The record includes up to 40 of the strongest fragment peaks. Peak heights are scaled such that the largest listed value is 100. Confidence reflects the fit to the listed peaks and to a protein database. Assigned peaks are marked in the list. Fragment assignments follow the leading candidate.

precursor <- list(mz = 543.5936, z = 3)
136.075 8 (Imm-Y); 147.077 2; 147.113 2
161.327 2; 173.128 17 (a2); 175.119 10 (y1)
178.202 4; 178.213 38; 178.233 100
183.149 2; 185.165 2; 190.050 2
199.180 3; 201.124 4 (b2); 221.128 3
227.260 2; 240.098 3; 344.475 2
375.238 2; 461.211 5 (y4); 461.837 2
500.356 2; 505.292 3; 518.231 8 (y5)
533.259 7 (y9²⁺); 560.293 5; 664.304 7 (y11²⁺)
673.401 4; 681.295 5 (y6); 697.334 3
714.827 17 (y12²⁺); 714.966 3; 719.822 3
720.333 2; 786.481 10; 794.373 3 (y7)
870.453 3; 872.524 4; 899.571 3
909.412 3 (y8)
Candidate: SLTFDRDLYGGNDR
ID confidence: secure
Modifications: none
Theoretical neutral mass: 1627.7590 Da
Backbone bonds with an ion: 9 of 13
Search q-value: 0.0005
Order not fixed by the main ion series: S1-L2, F4-D5, G11-D13

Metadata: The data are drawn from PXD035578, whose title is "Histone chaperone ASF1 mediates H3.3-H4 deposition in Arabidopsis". The biological source of the sample is Arabidopsis thaliana. The digestion used trypsin. Precursors were fragmented using HCD.